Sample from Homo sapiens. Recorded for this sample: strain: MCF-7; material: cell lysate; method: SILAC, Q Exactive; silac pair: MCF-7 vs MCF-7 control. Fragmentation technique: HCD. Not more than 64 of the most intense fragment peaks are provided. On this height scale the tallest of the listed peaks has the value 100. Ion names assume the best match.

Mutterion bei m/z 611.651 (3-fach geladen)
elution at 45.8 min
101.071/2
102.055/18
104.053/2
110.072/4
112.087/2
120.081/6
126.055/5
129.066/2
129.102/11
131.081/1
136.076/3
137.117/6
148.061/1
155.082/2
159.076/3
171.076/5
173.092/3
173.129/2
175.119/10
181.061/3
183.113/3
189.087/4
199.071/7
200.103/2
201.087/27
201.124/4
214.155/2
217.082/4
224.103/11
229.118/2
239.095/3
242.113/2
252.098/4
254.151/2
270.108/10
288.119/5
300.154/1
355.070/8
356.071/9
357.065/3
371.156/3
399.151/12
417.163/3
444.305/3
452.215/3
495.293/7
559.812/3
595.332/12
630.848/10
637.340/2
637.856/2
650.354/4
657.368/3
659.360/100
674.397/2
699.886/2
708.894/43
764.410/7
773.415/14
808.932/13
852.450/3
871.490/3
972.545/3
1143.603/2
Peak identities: int. GA-28 101.071; a1 102.055; Imm-R-17 112.087; int. GA 129.066; int. SA-28 131.081; int. SA 159.076; int. AE-28 173.092; y1 175.119; a2 189.087; b2-18 199.071; int. GAA 200.103; int. AE 201.087; int. EV-28 201.124; b2 217.082; int. EV 229.118; b3-18 270.108; b3 288.119; int. AEV 300.154; b4-18 399.151; b4 417.163; y3 444.305; y8^2 495.293; y9^2 559.812; y10^2 595.332; y11^2 630.848; y12-18^2 650.354; y5-17 657.368; y12^2 659.360; y5 674.397; y13-18^2 699.886; y13^2 708.894; y14-18^2 764.410; y14^2 773.415; y15^2 808.932; y16^2 852.450; y8-17 972.545
Match: Q[Deamidated]SAEVGAAETTLTELRR - very strong, 99%
Monoisotopic mass: 1831.9276 Da; Share of listed intensity explained: 76%; Cleavages seen: 12 of 16; From protein: Keratin, type I cytoskeletal 18 (KRT18, P05783); Position in protein: 285-301